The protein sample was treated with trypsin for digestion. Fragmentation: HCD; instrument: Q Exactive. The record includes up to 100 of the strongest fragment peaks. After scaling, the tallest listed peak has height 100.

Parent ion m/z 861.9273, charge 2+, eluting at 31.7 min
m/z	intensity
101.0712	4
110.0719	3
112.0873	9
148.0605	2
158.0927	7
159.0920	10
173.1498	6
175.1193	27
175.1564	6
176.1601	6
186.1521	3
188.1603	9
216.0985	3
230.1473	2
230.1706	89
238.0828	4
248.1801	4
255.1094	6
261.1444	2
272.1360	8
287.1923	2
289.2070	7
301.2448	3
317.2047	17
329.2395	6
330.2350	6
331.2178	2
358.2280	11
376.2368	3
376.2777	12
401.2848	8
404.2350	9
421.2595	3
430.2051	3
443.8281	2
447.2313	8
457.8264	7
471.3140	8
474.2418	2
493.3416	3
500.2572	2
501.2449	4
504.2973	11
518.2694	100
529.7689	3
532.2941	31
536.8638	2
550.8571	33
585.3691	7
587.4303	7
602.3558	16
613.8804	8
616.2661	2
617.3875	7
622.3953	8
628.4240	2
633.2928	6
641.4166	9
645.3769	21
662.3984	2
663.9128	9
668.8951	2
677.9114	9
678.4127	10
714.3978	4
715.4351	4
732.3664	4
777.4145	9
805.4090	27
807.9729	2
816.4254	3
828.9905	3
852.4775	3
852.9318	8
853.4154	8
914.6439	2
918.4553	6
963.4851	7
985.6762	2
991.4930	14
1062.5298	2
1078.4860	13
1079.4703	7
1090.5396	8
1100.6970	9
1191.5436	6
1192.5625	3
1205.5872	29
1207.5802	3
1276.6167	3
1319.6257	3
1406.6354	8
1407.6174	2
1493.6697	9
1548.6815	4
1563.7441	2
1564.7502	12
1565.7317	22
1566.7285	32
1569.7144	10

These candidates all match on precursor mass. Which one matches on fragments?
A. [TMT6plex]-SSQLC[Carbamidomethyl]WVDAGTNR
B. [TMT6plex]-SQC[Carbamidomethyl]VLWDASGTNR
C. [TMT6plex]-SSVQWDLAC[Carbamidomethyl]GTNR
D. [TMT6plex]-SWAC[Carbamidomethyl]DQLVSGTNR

Best fit: A
Matched b and y ions stand at 19 for A, 5 for B, 7 for C and 6 for D.

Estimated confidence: very high, 99%
What each peak is:
* 101.0712 = immonium Q
* 112.0873 = immonium R-17
* 158.0927 = y1-17
* 159.0920 = immonium W
* 175.1193 = y1
* 216.0985 = int SQ
* 230.1706 = intact tag
* 272.1360 = y2-17
* 289.2070 = a1
* 317.2047 = b1
* 376.2368 = a2
* 404.2350 = b2
* 430.2051 = y4-17
* 447.2313 = y4
* 500.2572 = y5-18
* 501.2449 = y5-17
* 504.2973 = a3
* 518.2694 = y5
* 532.2941 = b3
* 616.2661 = y6-17
* 617.3875 = a4
* 633.2928 = y6
* 645.3769 = b4
* 732.3664 = y7
* 777.4145 = a5
* 805.4090 = b5
* 852.9318 = precursor-18^2
* 853.4154 = precursor-17^2
* 918.4553 = y8
* 991.4930 = b6
* 1078.4860 = y9
* 1090.5396 = b7
* 1191.5436 = y10
* 1205.5872 = b8
* 1276.6167 = b9
* 1319.6257 = y11
* 1406.6354 = y12